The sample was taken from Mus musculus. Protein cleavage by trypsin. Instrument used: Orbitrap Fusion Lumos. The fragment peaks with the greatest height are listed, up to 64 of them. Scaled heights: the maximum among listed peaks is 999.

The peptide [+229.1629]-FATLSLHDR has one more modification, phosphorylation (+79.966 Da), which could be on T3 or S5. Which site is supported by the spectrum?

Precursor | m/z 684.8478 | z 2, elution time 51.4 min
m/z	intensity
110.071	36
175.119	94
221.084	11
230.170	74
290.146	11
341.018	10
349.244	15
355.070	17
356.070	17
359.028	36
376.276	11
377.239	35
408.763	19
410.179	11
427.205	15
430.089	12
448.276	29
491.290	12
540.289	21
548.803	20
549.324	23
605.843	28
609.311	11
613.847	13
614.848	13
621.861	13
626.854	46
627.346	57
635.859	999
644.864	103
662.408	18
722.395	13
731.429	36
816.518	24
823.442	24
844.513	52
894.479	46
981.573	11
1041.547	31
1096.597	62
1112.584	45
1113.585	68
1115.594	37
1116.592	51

The modification resides on S5; written in full, [+229.1629]-FATLS[+79.9663]LHDR. Supporting ion data: b(3) at 549.324 and b(4) at 662.408. Fit: S5, not T3.

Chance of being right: 0.99
What each peak is: [(110.071, "immonium H"), (175.119, "y(1)"), (230.170, "whole tag"), (290.146, "y(2)"), (349.244, "a(1)"), (377.239, "b(1)"), (410.179, "y(3)-NH3"), (427.205, "y(3)"), (448.276, "b(2)"), (491.290, "b(7)-H3PO4++"), (540.289, "y(4)"), (548.803, "b(8)-H3PO4++"), (549.324, "b(3)"), (609.311, "y(5)-H3PO4"), (635.859, "precursor-H3PO4++"), (662.408, "b(4)"), (722.395, "y(6)-H3PO4"), (731.429, "b(5)-H3PO4"), (823.442, "y(7)-H3PO4"), (844.513, "b(6)-H3PO4"), (894.479, "y(8)-H3PO4"), (981.573, "b(7)-H3PO4"), (1096.597, "b(8)-H3PO4")]